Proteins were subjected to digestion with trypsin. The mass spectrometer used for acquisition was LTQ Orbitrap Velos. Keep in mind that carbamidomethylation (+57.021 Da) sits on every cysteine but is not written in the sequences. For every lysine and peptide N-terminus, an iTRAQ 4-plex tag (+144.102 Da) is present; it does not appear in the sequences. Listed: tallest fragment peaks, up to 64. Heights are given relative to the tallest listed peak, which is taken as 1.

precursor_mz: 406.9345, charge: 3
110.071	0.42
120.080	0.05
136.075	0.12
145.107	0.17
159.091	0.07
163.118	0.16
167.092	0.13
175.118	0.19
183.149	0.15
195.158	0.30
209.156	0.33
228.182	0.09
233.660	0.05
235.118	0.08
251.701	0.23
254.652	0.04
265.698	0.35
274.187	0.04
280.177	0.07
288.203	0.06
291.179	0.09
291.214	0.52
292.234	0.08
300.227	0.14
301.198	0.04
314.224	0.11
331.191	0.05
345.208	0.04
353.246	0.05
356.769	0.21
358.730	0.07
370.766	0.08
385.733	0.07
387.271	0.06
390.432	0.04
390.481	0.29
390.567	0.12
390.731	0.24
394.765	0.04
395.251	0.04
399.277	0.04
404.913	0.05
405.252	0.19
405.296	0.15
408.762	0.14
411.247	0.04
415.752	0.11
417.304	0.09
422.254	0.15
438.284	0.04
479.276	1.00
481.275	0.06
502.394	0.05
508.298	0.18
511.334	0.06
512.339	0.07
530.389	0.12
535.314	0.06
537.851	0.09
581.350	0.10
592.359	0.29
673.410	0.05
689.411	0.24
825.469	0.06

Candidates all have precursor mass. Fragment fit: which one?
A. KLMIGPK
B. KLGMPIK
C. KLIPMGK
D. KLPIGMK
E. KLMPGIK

The answer is D. In terms of matched b and y ions, the counts are 7 for A, 7 for B, 9 for C, 13 for D and 7 for E.

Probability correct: 0.99
Assignments: y1 at 291.214, y2 at 422.254, y3 at 479.276, y4 at 592.359, y5 at 689.411, y5 2+ at 345.208, b1 at 417.304, b1 2+ at 209.156, b2 at 530.389, b2 2+ at 265.698, b3 2+ at 314.224, b4 2+ at 370.766, b5 2+ at 399.277, y1-NH3 at 274.187, a2 at 502.394, whole tag at 145.107